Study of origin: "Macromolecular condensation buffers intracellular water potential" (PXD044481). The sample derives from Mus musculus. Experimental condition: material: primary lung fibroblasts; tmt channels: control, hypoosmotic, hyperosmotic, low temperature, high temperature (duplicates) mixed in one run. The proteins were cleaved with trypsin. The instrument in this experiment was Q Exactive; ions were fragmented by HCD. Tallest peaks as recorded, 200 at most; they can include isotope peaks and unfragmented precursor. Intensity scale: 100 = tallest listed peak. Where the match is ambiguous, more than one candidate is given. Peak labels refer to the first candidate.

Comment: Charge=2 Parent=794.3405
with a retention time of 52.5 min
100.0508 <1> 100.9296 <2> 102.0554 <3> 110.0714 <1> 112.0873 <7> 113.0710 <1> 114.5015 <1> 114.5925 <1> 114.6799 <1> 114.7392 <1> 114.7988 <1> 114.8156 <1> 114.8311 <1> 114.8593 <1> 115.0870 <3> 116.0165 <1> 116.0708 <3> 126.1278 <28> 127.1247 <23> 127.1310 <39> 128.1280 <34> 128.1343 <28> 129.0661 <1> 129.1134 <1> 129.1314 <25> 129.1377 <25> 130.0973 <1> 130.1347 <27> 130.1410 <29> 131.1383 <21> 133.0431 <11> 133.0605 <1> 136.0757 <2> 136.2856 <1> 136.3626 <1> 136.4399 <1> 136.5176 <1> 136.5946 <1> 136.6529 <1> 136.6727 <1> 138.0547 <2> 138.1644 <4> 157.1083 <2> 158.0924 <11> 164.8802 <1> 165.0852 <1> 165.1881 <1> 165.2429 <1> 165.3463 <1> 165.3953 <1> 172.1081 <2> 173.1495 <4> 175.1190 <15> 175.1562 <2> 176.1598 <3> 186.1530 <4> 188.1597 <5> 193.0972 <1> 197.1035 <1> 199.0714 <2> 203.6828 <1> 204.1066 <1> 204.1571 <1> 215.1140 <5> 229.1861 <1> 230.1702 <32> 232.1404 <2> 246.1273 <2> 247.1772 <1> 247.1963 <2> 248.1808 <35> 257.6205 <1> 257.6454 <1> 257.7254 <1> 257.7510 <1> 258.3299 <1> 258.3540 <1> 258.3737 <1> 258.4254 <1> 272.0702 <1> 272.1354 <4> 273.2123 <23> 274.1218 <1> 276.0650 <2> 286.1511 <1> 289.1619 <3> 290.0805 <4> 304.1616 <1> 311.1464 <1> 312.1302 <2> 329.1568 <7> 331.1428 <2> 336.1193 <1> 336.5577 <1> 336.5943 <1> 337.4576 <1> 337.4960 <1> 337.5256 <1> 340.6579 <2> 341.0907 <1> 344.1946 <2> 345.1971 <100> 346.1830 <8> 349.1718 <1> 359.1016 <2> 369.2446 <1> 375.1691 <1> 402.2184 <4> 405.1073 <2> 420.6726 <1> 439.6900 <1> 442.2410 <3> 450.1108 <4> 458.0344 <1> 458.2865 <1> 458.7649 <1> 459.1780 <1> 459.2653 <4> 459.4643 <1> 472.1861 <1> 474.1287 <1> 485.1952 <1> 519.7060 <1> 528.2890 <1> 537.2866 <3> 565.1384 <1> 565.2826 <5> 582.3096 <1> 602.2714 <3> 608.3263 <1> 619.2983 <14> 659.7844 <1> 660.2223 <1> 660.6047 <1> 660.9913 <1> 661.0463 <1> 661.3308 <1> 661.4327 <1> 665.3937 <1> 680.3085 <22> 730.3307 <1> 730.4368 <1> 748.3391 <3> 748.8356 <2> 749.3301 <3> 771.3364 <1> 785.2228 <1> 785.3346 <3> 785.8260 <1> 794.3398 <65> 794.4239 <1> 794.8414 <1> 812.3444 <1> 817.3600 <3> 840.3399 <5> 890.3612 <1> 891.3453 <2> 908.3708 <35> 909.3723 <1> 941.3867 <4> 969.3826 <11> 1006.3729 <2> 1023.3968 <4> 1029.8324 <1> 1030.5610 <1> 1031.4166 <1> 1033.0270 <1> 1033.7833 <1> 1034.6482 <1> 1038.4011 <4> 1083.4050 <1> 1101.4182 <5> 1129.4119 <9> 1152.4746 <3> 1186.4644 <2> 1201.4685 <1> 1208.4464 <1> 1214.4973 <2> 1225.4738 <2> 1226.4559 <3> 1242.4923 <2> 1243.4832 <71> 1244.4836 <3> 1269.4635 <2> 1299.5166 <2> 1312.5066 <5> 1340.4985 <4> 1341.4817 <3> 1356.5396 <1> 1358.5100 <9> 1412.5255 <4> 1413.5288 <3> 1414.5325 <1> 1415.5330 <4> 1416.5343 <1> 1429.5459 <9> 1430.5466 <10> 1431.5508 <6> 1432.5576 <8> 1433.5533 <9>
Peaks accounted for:
* 175.1190 = y1 +R
* 232.1404 = y2 +G
* 289.1619 = y3 +G
* 346.1830 = y4 +G
* 459.2653 = y5 +L
* 619.2983 = y6 +C[Carbamidomethyl]
* 748.3391 = y7 +E
* 908.3708 = y8 +C[Carbamidomethyl]
* 1023.3968 = y9 +D
* 1186.4644 = y10 +Y
* 1243.4832 = y11 +G
* 345.1971 = b1 +[TMT6plex]-N[Deamidated]
* 402.2184 = b2 +G
* 565.2826 = b3 +Y
* 680.3085 = b4 +D
* 840.3399 = b5 +C[Carbamidomethyl]
* 969.3826 = b6 +E
* 1129.4119 = b7 +C[Carbamidomethyl]
* 1242.4923 = b8 +L
* 1299.5166 = b9 +G
* 1356.5396 = b10 +G
* 157.1083 = y1-H2O
* 158.0924 = y1-NH3
* 215.1140 = y2-NH3
* 272.1354 = y3-NH3
* 329.1568 = y4-NH3
* 442.2410 = y5-NH3
* 602.2714 = y6-NH3
* 730.3307 = y7-H2O
* 890.3612 = y8-H2O
* 891.3453 = y8-NH3
* 1006.3729 = y9-NH3
* 1226.4559 = y11-NH3
* 1225.4738 = b8-NH3
* 537.2866 = a3
* 812.3444 = a5
* 941.3867 = a6
* 1101.4182 = a7
* 1214.4973 = a8
* 785.3346 = prec-H2O 2+
* 785.8260 = prec-NH3 2+
* 794.3398 = prec 2+
* 246.1273 = int(C[Carbamidomethyl]L-CO)
* 272.0702 = int(C[Carbamidomethyl]E-H2O)
* 274.1218 = int(C[Carbamidomethyl]L)
* 276.0650 = int(DC[Carbamidomethyl])
* 290.0805 = int(C[Carbamidomethyl]E)
* 331.1428 = int(C[Carbamidomethyl]LG)
* 336.1193 = int(GYD)
* 405.1073 = int(DC[Carbamidomethyl]E)
* 450.1108 = int(C[Carbamidomethyl]EC[Carbamidomethyl])
* 565.1384 = int(DC[Carbamidomethyl]EC[Carbamidomethyl])
* 102.0554 = Imm-E
* 112.0873 = Imm-R-NH3
* 129.1134 = Imm-R
* 133.0431 = Imm-C(cam)
* 136.0757 = Imm-Y
* 230.1702 = intact tag
* 126.1278 = reporter
* 127.1247 = reporter
* 127.1310 = reporter
* 128.1280 = reporter
* 128.1343 = reporter
* 129.1314 = reporter
* 129.1377 = reporter
* 130.1347 = reporter
* 130.1410 = reporter
* 131.1383 = reporter
* 794.8414 = prec 2+ isotope
* 909.3723 = y8 isotope
* 1244.4836 = y11 isotope
Assignment: [TMT6plex]-N[Deamidated]GYDC[Carbamidomethyl]EC[Carbamidomethyl]LGGGR
Certainty: high, 99%
Calculated monoisotopic mass: 1586.6656 Da
Cleavages seen: 11 of 11
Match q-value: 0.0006
Protein match: 14 kDa phosphohistidine phosphatase (Phpt1, Q9DAK9)
Protein positions: 66-77
Species: Mus musculus
Order not fixed by the main ion series: none